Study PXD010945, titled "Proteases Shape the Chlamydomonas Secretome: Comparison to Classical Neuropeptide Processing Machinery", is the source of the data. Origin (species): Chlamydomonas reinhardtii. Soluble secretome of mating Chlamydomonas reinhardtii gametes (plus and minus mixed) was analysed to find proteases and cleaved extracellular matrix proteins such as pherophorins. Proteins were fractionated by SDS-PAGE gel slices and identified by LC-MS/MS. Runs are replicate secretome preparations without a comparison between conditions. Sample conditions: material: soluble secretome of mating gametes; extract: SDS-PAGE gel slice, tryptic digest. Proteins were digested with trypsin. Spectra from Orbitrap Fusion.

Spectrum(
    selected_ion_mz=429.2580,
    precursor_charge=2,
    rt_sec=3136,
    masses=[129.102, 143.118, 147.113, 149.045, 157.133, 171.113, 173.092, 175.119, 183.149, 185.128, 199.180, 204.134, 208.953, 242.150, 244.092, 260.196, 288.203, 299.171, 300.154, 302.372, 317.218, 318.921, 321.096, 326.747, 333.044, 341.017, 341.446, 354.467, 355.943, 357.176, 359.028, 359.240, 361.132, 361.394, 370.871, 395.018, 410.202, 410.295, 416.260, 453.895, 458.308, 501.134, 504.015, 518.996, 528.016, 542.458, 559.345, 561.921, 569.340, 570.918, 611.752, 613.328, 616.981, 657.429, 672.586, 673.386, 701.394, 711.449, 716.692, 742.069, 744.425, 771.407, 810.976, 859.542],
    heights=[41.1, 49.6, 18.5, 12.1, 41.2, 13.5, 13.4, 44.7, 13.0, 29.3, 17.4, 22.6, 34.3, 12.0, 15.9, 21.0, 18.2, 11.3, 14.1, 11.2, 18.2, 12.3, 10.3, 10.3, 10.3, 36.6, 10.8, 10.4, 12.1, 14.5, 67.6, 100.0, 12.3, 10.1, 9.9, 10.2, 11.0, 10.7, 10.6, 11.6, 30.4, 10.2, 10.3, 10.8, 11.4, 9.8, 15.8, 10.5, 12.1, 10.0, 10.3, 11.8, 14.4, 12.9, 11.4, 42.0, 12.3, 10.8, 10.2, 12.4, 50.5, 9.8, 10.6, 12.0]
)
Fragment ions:
  147.113 y1
  204.134 y2
  317.218 y3
  559.345 y5
  673.386 y6
  744.425 y7
  185.128 b2
  299.171 b3
  129.102 y1-H2O
  410.202 b4-H2O
  157.133 a2
  357.176 int(NEL)
Best candidate: IANELLGK
Confidence: 99%
PTMs: none
Molecular formula: C38H68N10O12
Monoisotopic mass: 856.5018 Da
Share of listed intensity explained: 26%
Bond coverage: 6 of 7
Protein: Inositol hexakisphosphate and diphosphoinositol-pentakisphosphate kinase (CHLRE_03g185500v5, A0A2K3DY21)
Position in protein: 1128-1135
Taxon: Chlamydomonas reinhardtii